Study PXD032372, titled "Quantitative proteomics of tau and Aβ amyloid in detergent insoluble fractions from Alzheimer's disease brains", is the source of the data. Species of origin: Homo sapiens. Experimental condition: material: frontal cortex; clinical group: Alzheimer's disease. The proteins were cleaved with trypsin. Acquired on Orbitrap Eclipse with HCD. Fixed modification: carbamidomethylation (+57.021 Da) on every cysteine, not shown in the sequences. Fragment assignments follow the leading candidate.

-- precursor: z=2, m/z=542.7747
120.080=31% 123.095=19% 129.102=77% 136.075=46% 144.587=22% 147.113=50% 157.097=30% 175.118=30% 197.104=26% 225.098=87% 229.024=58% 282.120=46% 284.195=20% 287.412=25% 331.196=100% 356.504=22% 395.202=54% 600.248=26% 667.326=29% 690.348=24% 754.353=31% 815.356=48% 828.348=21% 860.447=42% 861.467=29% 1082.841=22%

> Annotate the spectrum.
Imm-F: 120.080
y1-H2O: 129.102
y1: 147.113
a2: 197.104
b2: 225.098
b3: 282.120
y3: 331.196
b4: 395.202
y6: 690.348
b7: 754.353
y8: 860.447

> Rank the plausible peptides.
SHGIFPDPSK
ID confidence: near certain, 99%